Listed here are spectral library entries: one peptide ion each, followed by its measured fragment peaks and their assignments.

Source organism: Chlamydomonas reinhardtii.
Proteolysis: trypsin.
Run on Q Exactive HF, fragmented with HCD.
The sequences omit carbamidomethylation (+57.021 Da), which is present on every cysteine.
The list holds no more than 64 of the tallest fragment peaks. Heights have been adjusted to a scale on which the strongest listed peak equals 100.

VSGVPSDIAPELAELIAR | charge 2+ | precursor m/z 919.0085
129.1025 | 34
136.0758 | 9
147.1126 | 6
157.0972 | 12
159.0914 | 10
159.1127 | 9 [a2]
169.0972 | 19 [b2-H2O]
171.1125 | 7
174.0872 | 6
175.1191 | 100 [y1]
181.0968 | 8
183.1490 | 15
184.0723 | 9
185.0561 | 10
185.0921 | 14
187.1079 | 20 [b2]
197.1286 | 6
201.1233 | 7
202.0823 | 56
211.1446 | 15
212.1033 | 14
216.1341 | 15 [a3]
217.1334 | 9
226.1187 | 72 [b3-H2O]
227.1019 | 6
230.1133 | 13
244.1293 | 37 [b3]
244.1657 | 20
245.1287 | 10
255.1088 | 10
256.0912 | 8
258.1223 | 11
273.1192 | 44
282.1091 | 16 [PSD-H2O internal]
287.1346 | 10
298.1764 | 9
300.1191 | 68 [PSD internal]
310.2119 | 16
315.2031 | 28
340.1851 | 9 [PEL internal]
349.1864 | 16
355.1969 | 8
371.1559 | 7
377.1828 | 24
381.2492 | 6
384.1886 | 17
385.2087 | 20
413.2038 | 16 [PSDI internal]
427.1940 | 61
444.2210 | 38
456.2491 | 8
472.3252 | 11 [y4]
484.2390 | 12 [PSDIA internal]
540.2678 | 7 [PELAE internal]
543.2885 | 6
653.3538 | 7 [PELAEL internal]
785.4841 | 10 [y7]
901.4524 | 16
1011.5843 | 80 [y9]
1082.6206 | 35 [y10]
1195.7026 | 23 [y11]
1310.7312 | 6 [y12]
1397.7716 | 9 [y13]
1494.8168 | 69 [y14]
Estimated confidence: 0.99

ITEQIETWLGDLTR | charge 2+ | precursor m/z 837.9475
120.0811 | 47
129.0659 | 34
129.1024 | 48
130.0863 | 15
136.0758 | 29
142.1234 | 9
143.1182 | 11 [LG-CO internal]
147.0766 | 17
147.1127 | 21
155.0811 | 12
158.0927 | 16 [y1-NH3]
159.0785 | 13
159.0917 | 34 [W immonium]
167.0805 | 12
169.0968 | 16
169.1337 | 17
171.1132 | 9 [LG internal]
173.1284 | 9
175.1188 | 100 [y1]
183.1129 | 11
183.1495 | 26
185.0563 | 10
185.0926 | 15
187.1440 | 43 [a2]
197.1288 | 85 [b2-H2O]
201.0868 | 11
201.1233 | 22
203.1026 | 16 [TE-CO internal]
211.1445 | 11
212.1037 | 13
213.0864 | 17 [TE-H2O internal]
214.1551 | 10
215.1390 | 44 [b2]
217.1358 | 9
225.1231 | 11 [IE-H2O internal]
226.1201 | 11
231.0968 | 15 [TE internal]
240.0979 | 34 [EQ-H2O internal]
240.1355 | 9
243.1333 | 13 [IE internal]
244.0929 | 10
258.1070 | 31 [EQ internal]
259.1393 | 12 [y2-NH3]
272.1719 | 16
283.1407 | 12
286.1395 | 10 [LGD internal]
294.1803 | 10
326.1714 | 26 [b3-H2O]
341.2184 | 9
344.1833 | 13 [b3]
353.1815 | 10
359.1544 | 33 [TEQ internal]
361.2073 | 14
389.2492 | 53 [y3]
454.2266 | 11 [b4-H2O]
472.2407 | 16 [b4]
561.3009 | 29 [y5]
624.2989 | 9
674.3843 | 31 [y6]
860.4612 | 27 [y7]
961.5125 | 42 [y8]
1072.5426 | 9 [y9-H2O]
1090.5590 | 42 [y9]
1203.6398 | 29 [y10]
Estimated confidence: 0.99